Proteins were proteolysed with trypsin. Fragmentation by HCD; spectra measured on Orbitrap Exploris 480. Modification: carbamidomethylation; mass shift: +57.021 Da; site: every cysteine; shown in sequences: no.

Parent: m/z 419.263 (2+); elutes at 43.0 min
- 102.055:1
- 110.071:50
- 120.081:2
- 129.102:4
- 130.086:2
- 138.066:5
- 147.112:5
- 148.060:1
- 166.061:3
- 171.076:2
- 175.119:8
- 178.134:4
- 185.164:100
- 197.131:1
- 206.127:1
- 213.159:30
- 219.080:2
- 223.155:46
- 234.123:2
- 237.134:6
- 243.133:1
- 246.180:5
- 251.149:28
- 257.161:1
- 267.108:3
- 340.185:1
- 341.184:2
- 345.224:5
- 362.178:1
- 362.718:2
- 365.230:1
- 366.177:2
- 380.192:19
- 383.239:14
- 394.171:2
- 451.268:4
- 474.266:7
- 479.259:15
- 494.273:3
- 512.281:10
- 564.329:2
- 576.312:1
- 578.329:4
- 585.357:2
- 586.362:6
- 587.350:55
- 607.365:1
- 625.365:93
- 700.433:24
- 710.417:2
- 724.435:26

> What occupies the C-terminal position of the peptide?
Lysine, i.e. K.

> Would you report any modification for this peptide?
None.

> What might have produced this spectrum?
LVLEHVK, confident

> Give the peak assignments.
imm. E (102.055), imm. H (110.071), y1-H2O+ (129.102), y1-NH3+ (130.086), y1+ (147.112), a2+ (185.164), b2+ (213.159), internal-HV (237.134), internal-LE (243.133), y2+ (246.180), internal-EH (267.108), y6++ (362.718), y3-H2O+ (365.230), internal-EHV (366.177), internal-LEH (380.192), y3+ (383.239), internal-VLEH (479.259), y4-H2O+ (494.273), y4+ (512.281), y5+ (625.365), y6+ (724.435)

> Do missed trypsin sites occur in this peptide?
Missed cleavages: none.

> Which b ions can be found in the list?
b2.

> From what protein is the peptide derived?
Solute-binding component of ABC transporter (RL4651, Q1MAA5, Rhizobium johnstonii), residues 187 to 193; the same sequence is also encoded elsewhere (other genes: 13).

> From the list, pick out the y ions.
y1, y2, y3, y4, y5 and y6.